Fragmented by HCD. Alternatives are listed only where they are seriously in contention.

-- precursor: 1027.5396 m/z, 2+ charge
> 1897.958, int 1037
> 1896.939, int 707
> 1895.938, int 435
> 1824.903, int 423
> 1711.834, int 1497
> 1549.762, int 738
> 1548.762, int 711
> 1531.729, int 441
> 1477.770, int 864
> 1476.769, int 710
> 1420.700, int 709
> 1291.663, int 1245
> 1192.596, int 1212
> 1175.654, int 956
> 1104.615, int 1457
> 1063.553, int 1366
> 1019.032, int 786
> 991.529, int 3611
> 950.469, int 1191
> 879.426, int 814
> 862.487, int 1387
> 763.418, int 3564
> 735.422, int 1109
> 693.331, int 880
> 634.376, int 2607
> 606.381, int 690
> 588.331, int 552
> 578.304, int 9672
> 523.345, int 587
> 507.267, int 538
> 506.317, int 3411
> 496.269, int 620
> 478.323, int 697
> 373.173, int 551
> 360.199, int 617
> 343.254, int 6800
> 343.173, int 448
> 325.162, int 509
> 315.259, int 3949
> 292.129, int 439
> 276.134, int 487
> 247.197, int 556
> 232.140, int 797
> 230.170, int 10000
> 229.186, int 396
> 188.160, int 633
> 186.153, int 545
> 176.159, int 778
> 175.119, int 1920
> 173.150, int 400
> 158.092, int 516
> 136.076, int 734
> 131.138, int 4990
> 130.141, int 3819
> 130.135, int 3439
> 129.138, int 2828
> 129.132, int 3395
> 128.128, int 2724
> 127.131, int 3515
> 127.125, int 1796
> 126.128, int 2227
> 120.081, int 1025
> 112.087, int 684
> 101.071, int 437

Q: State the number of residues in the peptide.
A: Peptide length = 18 residues.

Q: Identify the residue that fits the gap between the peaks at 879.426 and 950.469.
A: Between the peaks lies a gap of 71.043, matching alanine (A), for which the residue mass is 71.037.

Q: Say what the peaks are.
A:
m/z 101.071: imm Q
m/z 112.087: imm R-17
m/z 120.081: imm F
m/z 136.076: imm Y
m/z 158.092: y1-17
m/z 175.119: y1
m/z 232.140: y2
m/z 343.173: y3-17
m/z 360.199: y3
m/z 373.173: internal-ASVD
m/z 507.267: y4
m/z 578.304: y5
m/z 693.331: y6
m/z 879.426: y8
m/z 950.469: y9
m/z 1063.553: y10
m/z 1192.596: y11
m/z 1291.663: y12
m/z 1420.700: y13
m/z 1476.769: b13
m/z 1477.770: b13 M+1
m/z 1531.729: y14-17
m/z 1548.762: y14
m/z 1549.762: y14 M+1
m/z 1711.834: y15
m/z 1824.903: y16

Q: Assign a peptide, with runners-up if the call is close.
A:
* TKLYQEVEIASVDAFQGR, 90%

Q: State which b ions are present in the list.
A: b13.

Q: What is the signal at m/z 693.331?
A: At m/z 693.331: y6, corresponding to the last 6 residues (DAFQGR), charge 1+.